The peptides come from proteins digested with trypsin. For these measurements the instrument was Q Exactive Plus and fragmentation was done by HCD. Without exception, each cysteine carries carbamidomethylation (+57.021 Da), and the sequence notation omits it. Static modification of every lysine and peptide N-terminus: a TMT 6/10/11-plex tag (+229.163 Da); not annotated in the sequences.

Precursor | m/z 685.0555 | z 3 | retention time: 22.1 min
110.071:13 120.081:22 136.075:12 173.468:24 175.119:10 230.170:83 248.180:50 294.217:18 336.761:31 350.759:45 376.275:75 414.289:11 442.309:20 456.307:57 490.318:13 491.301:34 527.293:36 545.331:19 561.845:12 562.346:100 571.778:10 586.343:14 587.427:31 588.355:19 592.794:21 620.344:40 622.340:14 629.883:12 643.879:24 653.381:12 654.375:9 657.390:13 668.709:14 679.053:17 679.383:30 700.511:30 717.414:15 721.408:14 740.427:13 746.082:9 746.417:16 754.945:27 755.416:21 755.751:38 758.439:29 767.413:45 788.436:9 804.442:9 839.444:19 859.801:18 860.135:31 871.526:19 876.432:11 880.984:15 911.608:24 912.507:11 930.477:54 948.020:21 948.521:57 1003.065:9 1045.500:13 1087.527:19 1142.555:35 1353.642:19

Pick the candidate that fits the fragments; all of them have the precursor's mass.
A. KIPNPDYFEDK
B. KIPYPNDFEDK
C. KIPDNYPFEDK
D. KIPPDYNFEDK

A: KIPNPDYFEDK. Matched b and y ions: 19 for A, 12 for B, 12 for C and 12 for D.

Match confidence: 99%
Interpreted peaks:
120.081,imm(F)
136.075,imm(Y)
230.170,whole tag
294.217,b1++
350.759,b2++
376.275,y1+
456.307,b4++
491.301,y2+
562.346,b6++
571.778,y7++
587.427,b1+
620.344,y3+
643.879,b7++
679.053,prec-H2O+++
679.383,prec-NH3+++
700.511,b2+
717.414,b8++
767.413,y4+
839.444,b10++
911.608,b4+
930.477,y5+
1045.500,y6+
1142.555,y7+
1353.642,y9+